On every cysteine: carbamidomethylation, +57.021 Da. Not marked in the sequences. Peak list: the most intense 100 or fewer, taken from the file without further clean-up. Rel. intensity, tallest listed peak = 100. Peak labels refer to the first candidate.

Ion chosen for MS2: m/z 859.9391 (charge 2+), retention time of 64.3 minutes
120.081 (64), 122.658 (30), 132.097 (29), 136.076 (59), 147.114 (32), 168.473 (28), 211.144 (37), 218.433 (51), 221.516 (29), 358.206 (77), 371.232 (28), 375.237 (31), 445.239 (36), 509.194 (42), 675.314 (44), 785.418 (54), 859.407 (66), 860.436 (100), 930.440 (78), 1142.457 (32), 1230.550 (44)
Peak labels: 358.206 is y3, 785.418 is y8, 211.144 is b2, 445.239 is y4, 147.114 is y1
Assignment: IPPSGPAADQPGVSSPNK (confidence 90%)
Mods: none
Elemental formula: C74H119N21O26
Monoisotopic mass: 1717.8635 Da
Mass error: +0.1 ppm
Backbone bonds with an ion: 5 of 17
From protein: LsmAD domain-containing protein (KXV57_008787, A0A229XVJ7)
Position in protein: 617-634
Measured neutral mass: 1717.864 Da
Residues the ladder does not order: I1-P2, P3-Q10, P11-S14, P16-N17

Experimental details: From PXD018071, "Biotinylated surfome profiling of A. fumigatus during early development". The sample is from Aspergillus fumigatus CEA10. Sample details: strain: CEA10; extract: SDS buffer extract. The digesting enzyme was trypsin. Spectrometer: Q Exactive HF.